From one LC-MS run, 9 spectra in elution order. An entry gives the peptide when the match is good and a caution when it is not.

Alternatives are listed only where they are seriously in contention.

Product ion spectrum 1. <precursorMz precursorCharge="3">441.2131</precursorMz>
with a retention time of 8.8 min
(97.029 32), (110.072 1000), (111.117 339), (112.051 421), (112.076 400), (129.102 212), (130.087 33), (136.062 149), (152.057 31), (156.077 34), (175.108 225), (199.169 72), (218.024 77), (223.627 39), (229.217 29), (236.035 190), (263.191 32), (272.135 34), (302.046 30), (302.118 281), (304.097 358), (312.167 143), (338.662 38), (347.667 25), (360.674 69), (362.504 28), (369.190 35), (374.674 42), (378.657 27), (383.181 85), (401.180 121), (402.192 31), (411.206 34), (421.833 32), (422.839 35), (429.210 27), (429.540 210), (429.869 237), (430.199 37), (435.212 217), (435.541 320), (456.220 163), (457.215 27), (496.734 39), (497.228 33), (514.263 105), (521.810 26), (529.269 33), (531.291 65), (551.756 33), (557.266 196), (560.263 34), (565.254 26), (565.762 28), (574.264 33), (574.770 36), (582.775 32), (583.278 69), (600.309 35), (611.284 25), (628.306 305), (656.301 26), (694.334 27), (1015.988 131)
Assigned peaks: no assignments
Likeliest peptide: no confident match

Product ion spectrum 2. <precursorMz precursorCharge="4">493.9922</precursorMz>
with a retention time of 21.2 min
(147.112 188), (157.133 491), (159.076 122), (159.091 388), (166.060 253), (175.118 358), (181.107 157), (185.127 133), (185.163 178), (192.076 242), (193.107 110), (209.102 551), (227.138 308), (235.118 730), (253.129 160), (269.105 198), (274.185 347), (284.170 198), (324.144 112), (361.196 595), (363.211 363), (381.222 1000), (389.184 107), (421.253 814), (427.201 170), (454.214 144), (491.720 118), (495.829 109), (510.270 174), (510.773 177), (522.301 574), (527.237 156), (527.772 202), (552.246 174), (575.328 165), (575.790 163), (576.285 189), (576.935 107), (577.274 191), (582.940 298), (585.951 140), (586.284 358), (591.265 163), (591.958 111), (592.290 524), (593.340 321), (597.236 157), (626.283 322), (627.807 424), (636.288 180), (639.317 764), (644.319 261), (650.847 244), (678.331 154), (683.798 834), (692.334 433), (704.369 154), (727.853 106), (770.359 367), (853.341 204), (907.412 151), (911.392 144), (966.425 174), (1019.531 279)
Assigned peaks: 381.22 [y3] | 159.09 [W immonium] | 363.21 [y3-H2O] | 227.14 [b2] | 582.94 [y15+++] | 1019.53 [y9] | 644.32 [y11++] | 284.17 [y2] | 147.11 [y1] | 510.77 [y9++ isotope] | 510.27 [y9++] | 575.79 [y10++]
Likeliest peptide: (fo)-VVDASWHMPAAQRDPHK
Probability: 35%
Alternative assignments: none of these (confidence 65%)

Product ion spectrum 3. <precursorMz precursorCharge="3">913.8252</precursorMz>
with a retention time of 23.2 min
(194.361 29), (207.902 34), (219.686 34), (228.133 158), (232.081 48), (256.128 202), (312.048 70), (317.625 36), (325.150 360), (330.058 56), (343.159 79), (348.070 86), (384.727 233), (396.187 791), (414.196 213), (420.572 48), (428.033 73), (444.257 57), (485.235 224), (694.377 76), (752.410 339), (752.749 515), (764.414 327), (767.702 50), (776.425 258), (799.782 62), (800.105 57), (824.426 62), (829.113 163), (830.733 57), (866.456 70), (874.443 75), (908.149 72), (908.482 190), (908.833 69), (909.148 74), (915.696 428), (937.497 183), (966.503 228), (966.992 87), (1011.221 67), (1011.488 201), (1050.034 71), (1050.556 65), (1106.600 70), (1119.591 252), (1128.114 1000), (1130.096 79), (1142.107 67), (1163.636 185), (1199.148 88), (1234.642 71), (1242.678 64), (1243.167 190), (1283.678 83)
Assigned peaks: 1128.11 [y21++] | 396.19 [b4-H2O] | 325.15 [b3-H2O] | 1119.59 [y21-NH3++] | 384.73 [y7++] | 966.50 [y18++] | 485.24 [b5] | 414.20 [b4] | 256.13 [b2] | 908.48 [p-NH3+++ isotope] | 1163.64 [y22++] | 228.13 [a2] | 1199.15 [y23++] | 343.16 [b3] | 694.38 [y13++] | 908.15 [p-NH3+++] | 866.46 [y16++] | 1242.68 [y24++] | 444.26 [y4]
Likeliest peptide: (fo)-NISAAPLIAETSRPAPQPEPARPTAR
Probability: 40%
Alternative assignments: none of these (confidence 60%)

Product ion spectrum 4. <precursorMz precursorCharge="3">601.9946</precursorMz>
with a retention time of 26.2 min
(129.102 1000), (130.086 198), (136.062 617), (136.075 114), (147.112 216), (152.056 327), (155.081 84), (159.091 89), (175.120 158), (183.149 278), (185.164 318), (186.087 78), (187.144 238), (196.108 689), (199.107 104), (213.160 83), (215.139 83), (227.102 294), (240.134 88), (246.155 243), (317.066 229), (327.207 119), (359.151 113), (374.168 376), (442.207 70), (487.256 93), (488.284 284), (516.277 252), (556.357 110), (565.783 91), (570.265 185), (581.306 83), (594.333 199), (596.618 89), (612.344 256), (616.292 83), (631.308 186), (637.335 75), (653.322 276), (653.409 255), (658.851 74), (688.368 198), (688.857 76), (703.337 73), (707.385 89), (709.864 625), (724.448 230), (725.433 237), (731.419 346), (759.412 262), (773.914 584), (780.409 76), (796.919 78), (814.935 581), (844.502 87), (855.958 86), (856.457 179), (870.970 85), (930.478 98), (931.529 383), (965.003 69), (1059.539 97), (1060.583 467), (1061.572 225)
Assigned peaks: 129.10 [y1-H2O] | 773.91 [y13++] | 1060.58 [y9] | 931.53 [y8] | 374.17 [int(PEF)] | 731.42 [y6] | 488.28 [y4] | 516.28 [y13+++] | 147.11 [y1] | 130.09 [y1-NH3] | 631.31 [b5] | 327.21 [a3] | 487.26 [int(PEFI)] | 707.39 [b12++] | 240.13 [b2-H2O] | 844.50 [y7] | 616.29 [int(PEFIE)] | 658.85 [b11++]
Likeliest peptide: (fo)-TKPEFIESLSRPPFK
Probability: 80%
Alternative assignments: none of these (confidence 20%)

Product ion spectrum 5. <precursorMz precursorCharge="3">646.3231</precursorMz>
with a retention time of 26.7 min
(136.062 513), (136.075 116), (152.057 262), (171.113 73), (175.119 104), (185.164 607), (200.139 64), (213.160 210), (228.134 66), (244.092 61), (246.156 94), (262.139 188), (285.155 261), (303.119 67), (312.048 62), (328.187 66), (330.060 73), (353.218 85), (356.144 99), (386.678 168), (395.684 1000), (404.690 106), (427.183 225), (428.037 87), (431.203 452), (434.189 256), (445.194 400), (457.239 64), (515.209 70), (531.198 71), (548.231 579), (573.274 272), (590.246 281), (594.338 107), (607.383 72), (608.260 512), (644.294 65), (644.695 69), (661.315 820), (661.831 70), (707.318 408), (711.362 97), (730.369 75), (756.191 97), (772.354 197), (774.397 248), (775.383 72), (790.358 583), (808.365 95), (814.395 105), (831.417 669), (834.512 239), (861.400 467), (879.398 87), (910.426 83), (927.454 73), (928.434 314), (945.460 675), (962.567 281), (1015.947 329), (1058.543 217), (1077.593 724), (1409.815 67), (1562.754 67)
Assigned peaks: 395.68 [b7-H2O++] | 661.32 [y6] | 945.46 [y9] | 831.42 [y8] | 790.36 [b7-H2O] | 548.23 [y5] | 608.26 [b5] | 861.40 [b8-H2O] | 431.20 [b8-H2O++] | 707.32 [b6] | 445.19 [b4] | 928.43 [y9-NH3] | 590.25 [b5-H2O] | 573.27 [b11-H2O++] | 285.16 [int(LNG)] | 434.19 [y4] | 774.40 [y7] | 427.18 [b4-H2O] | 1058.54 [y10] | 262.14 [y2] | 136.08 [Y immonium] | 404.69 [b7++] | 814.40 [y8-NH3] | 356.14 [b3-H2O] | 808.37 [b7] | 879.40 [b8] | 927.45 [y9-H2O] | 171.11 [int(GL)] | 531.20 [y5-NH3] | 303.12 [b2] | 228.13 [int(LN)] | 644.29 [y6-NH3] | 200.14 [int(LN-CO)]
Likeliest peptide: (fo)-HHAAYVTALNGLLNGDDK
Probability: 75%
Alternative assignments: none of these (confidence 25%)

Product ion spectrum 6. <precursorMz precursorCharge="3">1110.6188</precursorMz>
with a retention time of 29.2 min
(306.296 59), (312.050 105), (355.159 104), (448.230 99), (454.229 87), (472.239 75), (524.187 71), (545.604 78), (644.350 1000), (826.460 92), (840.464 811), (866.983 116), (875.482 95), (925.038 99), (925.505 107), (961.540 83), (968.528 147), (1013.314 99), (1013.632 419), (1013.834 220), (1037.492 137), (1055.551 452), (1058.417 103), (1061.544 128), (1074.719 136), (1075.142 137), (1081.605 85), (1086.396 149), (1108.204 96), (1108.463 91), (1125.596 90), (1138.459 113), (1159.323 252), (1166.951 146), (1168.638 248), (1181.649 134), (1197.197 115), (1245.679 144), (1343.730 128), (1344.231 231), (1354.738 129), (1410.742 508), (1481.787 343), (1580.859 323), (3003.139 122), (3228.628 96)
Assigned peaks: 644.35 [y5] | 840.46 [y7] | 1410.74 [y13] | 1055.55 [y9] | 1481.79 [y14] | 1580.86 [y15] | 1168.64 [y10] | 1344.23 [b27++ isotope] | 968.53 [y8] | 1245.68 [b25++] | 1181.65 [b24++] | 1343.73 [b27++] | 866.98 [b17-NH3++] | 355.16 [b4-H2O] | 448.23 [y3] | 925.04 [b18++] | 875.48 [b17++] | 454.23 [b5-H2O] | 1081.61 [b22++] | 472.24 [b5]
Likeliest peptide: (fo)-VTGSVVRKPGDVIVNTVVAGGQLSQPVPVSWR
Probability: 30%
Alternative assignments: none of these (confidence 70%)

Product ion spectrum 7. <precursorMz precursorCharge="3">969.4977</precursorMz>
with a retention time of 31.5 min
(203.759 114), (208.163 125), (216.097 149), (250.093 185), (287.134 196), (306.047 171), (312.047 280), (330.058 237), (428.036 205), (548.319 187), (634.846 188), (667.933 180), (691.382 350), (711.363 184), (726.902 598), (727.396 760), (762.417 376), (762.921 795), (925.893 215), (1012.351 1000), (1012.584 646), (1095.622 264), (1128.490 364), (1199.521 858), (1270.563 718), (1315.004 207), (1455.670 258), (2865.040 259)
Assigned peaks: 1199.52 [y9] | 1270.56 [y10] | 726.90 [b14++] | 762.42 [b15++] | 1128.49 [y8] | 691.38 [b13++] | 1095.62 [b10] | 287.13 [int(SQA)] | 548.32 [b10++]
Likeliest peptide: IRPPFNVTAVSQAAALAAW(diox)EDQDYLK
Probability: 35%
Alternative assignments: none of these (confidence 65%)

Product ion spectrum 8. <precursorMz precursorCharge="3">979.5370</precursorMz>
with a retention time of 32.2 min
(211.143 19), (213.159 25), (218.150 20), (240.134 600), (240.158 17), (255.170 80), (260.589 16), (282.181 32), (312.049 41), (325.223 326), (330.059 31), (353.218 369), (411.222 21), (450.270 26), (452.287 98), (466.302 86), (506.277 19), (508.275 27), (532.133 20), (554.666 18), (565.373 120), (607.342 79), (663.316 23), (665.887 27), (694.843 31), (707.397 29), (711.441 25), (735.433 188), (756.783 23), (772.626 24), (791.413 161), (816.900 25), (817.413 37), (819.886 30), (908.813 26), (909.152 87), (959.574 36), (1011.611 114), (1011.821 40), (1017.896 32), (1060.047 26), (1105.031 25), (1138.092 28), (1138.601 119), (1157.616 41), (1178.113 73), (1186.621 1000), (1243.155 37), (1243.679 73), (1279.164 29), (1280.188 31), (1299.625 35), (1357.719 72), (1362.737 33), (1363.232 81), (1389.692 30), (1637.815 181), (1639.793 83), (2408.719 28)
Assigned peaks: 1186.62 [y21++] | 240.13 [int(PAA)] | 353.22 [int(PAAL)] | 325.22 [int(VKP)] | 1637.82 [y14] | 565.37 [b6] | 452.29 [b5] | 1363.23 [y25++ isotope] | 607.34 [int(PPLAEV)] | 1178.11 [y21-NH3++] | 1243.16 [y22++] | 1299.63 [y11] | 1362.74 [y25++] | 282.18 [int(ALP)] | 1138.09 [y20++] | 508.28 [int(PPLAE)] | 450.27 [int(PAALP)] | 213.16 [b2] | 663.32 [y6] | 411.22 [int(PLAE)] | 218.15 [y2]
Likeliest peptide: IVPAALPPLAEVKPQLTAVW(diox)FGQEMAK
Probability: 35%
Alternative assignments: none of these (confidence 65%)

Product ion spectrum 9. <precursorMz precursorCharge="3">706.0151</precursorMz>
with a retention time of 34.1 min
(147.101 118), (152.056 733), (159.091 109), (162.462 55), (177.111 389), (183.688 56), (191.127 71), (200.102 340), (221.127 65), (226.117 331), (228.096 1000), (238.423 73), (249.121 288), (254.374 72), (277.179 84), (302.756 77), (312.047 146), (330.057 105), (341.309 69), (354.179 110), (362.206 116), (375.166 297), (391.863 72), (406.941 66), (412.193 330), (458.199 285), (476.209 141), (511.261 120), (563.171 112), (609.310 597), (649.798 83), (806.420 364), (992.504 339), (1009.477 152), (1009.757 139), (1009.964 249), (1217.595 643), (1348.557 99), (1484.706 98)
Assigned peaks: 228.10 [b3] | 1217.60 [y11] | 609.31 [y11++] | 806.42 [y8] | 200.10 [a3] | 992.50 [y9] | 226.12 [int(PQ)] | 412.19 [int(PQW)] | 375.17 [b4] | 249.12 [int(FT)] | 458.20 [b5-H2O] | 476.21 [b5] | 511.26 [int(PQWV)] | 362.21 [int(TFL)] | 354.18 [y7++] | 159.09 [W immonium] | 221.13 [int(FT-CO)]
Likeliest peptide: (fo)-AGAFTFLYPQWVPGGHSPR
Probability: 40%
Alternative assignments: none of these (confidence 60%)

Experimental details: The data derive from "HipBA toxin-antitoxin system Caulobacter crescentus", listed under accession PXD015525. The sample was sourced from Caulobacter vibrioides NA1000. The study examines three hipBA toxin-antitoxin modules in Caulobacter crescentus and their role in antibiotic persistence and phosphorylation of aminoacyl-tRNA synthetases. These runs are an initial phosphoproteome of unstressed wild-type NA1000 in exponential growth, analysed as strong cation exchange fractions enriched for phosphopeptides. Conditions of this sample: strain: NA1000; material: cells; genotype: wild type; time: exponential phase; medium: PYE; extract: SCX fraction, IMAC phosphopeptide enrichment. Digestion protease: trypsin. Instrument and fragmentation method: Q Exactive, HCD.